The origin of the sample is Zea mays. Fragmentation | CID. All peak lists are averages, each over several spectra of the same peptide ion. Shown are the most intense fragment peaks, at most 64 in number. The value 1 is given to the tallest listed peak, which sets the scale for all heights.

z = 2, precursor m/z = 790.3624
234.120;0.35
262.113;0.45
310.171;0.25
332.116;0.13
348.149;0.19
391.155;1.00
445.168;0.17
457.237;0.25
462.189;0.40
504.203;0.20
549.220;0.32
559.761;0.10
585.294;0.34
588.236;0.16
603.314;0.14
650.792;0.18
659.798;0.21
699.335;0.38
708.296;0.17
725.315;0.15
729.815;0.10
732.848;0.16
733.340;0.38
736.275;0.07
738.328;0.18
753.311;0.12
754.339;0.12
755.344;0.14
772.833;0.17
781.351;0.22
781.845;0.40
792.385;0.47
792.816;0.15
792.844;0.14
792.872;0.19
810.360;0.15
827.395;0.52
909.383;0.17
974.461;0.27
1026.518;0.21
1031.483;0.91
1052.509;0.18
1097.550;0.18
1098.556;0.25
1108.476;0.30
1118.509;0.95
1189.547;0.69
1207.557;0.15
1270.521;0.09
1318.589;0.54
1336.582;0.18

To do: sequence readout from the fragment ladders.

The precursor ion (m/z 790.3624, charge 2+) has a neutral mass of 1578.710 Da.

Take water plus a proton (19.018) as the start and read the y series from the C-terminus:
y2 310.171: +291.153 = a mass that would fit K + Y
y3 457.237: +147.066 = F
y4 585.294: +128.057 = Q
y5 699.335: +114.041 = N
y6 827.395: +128.060 = Q
y7 974.461: +147.066 = F
y8 1031.483: +57.022 = G
y9 1118.509: +87.026 = S
y10 1189.547: +71.038 = A
y11 1318.589: +129.042 = E
Last y ion to MH+: 261.13 = a mass that would fit F + N

b ladder (N-terminus first), start = proton (1.007):
b2 262.113: +261.106 = a mass that would fit F + N
b3 391.155: +129.042 = E
b4 462.189: +71.034 = A
b5 549.220: +87.031 = S
b7 753.311: +204.091 = a mass that would fit F + G
b 1270.521: +517.210 = an unread stretch
Spacing between the final b ion and MH+ minus water: 291.19 = an unread stretch

These steps get as far as <gap 261.106>EASGFQNQF<gap 291.153>, leaving the gaps open.

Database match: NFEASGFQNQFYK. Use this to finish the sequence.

- NF: calculated 261.111, observed 261.106
- YK: calculated 291.158, observed 291.153
Its calculated mass is 1578.710 Da, and the precursor gives 1578.710.

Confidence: 99%
Labelled peaks:
y2: 310.171
y3: 457.237
y4: 585.294
y5: 699.335
y6: 827.395
y7: 974.461
y8: 1031.483
y9: 1118.509
y9^2: 559.761
y10: 1189.547
y11: 1318.589
y11^2: 659.798
y12^2: 733.340
b2: 262.113
b3: 391.155
b4: 462.189
b5: 549.220
b7: 753.311
b11: 1270.521
y6-NH3: 810.360
y11-H2O^2: 650.792
b4-NH3: 445.168
b6-H2O: 588.236
b7-NH3: 736.275
a2: 234.120
a7: 725.315
precursor-H2O^2: 781.351
precursor-NH3^2: 781.845
internal FEA: 348.149